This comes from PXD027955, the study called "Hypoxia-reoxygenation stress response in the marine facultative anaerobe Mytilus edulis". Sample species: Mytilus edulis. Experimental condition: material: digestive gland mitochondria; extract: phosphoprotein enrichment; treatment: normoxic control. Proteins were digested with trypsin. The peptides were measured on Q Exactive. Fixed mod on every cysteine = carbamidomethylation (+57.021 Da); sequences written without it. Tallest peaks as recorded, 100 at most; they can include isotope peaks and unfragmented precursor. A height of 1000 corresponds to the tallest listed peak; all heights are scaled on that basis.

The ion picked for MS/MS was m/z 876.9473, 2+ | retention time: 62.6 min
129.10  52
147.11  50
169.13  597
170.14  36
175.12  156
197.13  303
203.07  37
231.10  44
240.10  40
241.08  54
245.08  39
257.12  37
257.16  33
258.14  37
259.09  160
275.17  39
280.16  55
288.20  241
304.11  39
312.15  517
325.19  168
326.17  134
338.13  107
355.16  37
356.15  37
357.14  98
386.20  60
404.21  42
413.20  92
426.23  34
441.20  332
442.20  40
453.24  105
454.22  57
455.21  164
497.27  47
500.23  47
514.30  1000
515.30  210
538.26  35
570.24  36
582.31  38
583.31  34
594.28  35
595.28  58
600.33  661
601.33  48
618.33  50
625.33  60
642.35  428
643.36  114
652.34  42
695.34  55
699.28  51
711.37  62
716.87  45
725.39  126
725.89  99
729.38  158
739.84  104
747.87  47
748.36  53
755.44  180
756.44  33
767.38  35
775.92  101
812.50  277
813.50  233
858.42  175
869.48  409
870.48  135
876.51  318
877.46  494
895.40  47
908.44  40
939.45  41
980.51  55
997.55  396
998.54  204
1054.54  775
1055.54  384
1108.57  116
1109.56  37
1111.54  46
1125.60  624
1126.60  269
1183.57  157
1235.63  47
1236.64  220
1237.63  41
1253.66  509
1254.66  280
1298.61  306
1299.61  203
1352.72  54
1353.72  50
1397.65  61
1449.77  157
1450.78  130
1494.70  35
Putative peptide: SDTPVQQQNIQPELR (confidence 0.99)
Elemental formula: C73H121N23O27
Calculated mass: 1751.8802 Da
Bond coverage: 12 of 14
Stretches of unproven order: S1-D2, P12-E13
Fragment matches:
int PV-CO: 169.13
int PV-CO+i: 170.14
y1: 175.12
int PV: 197.13
b2: 203.07
int QQ: 257.12
y2: 288.20
b3: 304.11
int PVQ: 325.19
int QPE: 355.16
int DTPV: 413.20
y7-H2O^2: 426.23
int PVQQ: 453.24
y4-NH3: 497.27
b5: 500.23
y4: 514.30
y4+i: 515.30
y10-H2O^2: 618.33
y5-NH3: 625.33
y5: 642.35
y5+i: 643.36
int PVQQQN: 695.34
y12-NH3^2: 716.87
y12^2: 725.39
y12^2+i: 725.89
y6: 755.44
y6+i: 756.44
y13^2: 775.92
y7: 869.48
y7+i: 870.48
y8-NH3: 980.51
y8: 997.55
y8+i: 998.54
y9-NH3: 1108.57
b10: 1111.54
y9: 1125.60
y9+i: 1126.60
y10: 1253.66
y10+i: 1254.66
y11: 1352.72
y11+i: 1353.72
y12: 1449.77
y12+i: 1450.78